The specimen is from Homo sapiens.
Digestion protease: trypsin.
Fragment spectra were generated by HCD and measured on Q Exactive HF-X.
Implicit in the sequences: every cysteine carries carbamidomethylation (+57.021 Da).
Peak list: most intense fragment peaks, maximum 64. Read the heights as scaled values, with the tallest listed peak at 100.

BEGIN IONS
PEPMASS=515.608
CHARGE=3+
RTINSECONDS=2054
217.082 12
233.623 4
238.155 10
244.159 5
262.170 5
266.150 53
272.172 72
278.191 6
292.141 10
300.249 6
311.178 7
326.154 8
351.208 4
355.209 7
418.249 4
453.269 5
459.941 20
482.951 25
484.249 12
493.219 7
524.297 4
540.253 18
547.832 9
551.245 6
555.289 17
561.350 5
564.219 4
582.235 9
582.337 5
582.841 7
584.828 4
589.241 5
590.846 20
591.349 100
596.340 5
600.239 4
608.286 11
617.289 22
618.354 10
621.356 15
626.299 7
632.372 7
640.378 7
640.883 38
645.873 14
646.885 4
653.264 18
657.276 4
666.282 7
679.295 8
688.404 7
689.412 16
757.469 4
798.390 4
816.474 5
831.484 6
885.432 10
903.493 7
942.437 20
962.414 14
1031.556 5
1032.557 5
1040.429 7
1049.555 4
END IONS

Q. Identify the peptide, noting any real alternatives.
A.
1) S(+79.97)PVSTR(+6.02)PLPSASQK(+4.03)	99%

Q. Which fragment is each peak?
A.
524.297  y5
621.356  y6
311.178  y6^2+
831.484  y8
547.832  y10^2+
591.349  y11^2+
640.883  y12^2+
689.412  y13^2+
459.941  y13^3+
262.170  y2-NH3
582.337  y11-H2O^2+
582.841  y11-NH3^2+
632.372  y12-NH3^2+
266.150  b3-H3PO4
584.828  b12-H3PO4^2+
482.951  precursor-H3PO4^3+
351.208  STR(+6.02) internal